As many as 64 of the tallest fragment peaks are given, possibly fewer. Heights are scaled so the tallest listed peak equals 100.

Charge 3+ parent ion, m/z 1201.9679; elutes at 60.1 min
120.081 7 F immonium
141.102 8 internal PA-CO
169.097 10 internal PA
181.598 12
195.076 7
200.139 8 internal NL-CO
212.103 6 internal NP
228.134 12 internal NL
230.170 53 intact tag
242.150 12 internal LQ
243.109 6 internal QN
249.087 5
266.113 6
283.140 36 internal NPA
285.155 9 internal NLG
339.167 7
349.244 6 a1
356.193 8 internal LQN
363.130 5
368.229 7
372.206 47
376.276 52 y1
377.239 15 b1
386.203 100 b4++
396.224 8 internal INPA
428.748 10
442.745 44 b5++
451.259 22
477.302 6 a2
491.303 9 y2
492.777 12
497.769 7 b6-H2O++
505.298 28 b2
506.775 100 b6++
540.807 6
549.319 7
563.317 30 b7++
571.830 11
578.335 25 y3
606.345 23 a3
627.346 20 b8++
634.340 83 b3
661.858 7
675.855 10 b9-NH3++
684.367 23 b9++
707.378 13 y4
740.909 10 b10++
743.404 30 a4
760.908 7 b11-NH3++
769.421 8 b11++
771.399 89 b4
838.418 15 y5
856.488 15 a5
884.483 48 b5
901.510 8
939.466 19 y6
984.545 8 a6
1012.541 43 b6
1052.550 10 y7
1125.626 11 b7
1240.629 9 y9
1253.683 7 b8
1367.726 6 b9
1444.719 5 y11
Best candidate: [TMT6plex]-FQEHLQLQNLGINPANIGFSTLTMESDK[TMT6plex]
How sure: firm
Modified residues: a TMT 6/10/11-plex tag on the N-terminus and a TMT 6/10/11-plex tag on K28; Calculated mass: 3602.8809 Da; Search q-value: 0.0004; Taxon: Rattus norvegicus; Measured neutral mass: 3602.882 Da

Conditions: Taxon: Rattus norvegicus. Recorded for this sample: material: whole brain. The protease used was trypsin. Fragmentation by HCD; spectra measured on Orbitrap Fusion.